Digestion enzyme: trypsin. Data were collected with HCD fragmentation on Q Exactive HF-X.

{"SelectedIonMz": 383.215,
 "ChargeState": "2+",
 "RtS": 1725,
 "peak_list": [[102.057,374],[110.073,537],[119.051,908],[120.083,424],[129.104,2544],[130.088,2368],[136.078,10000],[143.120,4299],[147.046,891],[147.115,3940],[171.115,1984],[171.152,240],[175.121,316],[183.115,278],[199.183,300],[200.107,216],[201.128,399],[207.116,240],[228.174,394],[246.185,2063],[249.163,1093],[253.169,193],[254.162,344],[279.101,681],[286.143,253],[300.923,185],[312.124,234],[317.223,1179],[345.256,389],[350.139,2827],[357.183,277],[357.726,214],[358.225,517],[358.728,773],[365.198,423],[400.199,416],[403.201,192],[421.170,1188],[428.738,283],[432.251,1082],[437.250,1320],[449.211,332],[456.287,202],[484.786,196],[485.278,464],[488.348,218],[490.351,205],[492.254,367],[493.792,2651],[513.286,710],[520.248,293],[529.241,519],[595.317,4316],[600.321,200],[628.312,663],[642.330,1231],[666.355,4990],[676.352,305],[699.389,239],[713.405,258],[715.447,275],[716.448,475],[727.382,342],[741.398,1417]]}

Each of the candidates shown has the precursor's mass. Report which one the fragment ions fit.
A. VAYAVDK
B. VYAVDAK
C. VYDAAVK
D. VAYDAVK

Select D (VAYDAVK).

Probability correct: 99%
Identified fragments:
136.078 Y immonium
666.355 y(6)
595.317 y(5)
143.120 a(2)
147.115 y(1)
350.139 int AYD
129.104 y(1)-H2O
130.088 y(1)-NH3
246.185 y(2)
171.115 b(2)
317.223 y(3)
432.251 y(4)
279.101 int YD
228.174 y(2)-H2O
492.254 a(5)
449.211 b(4)
520.248 b(5)
286.143 int DAV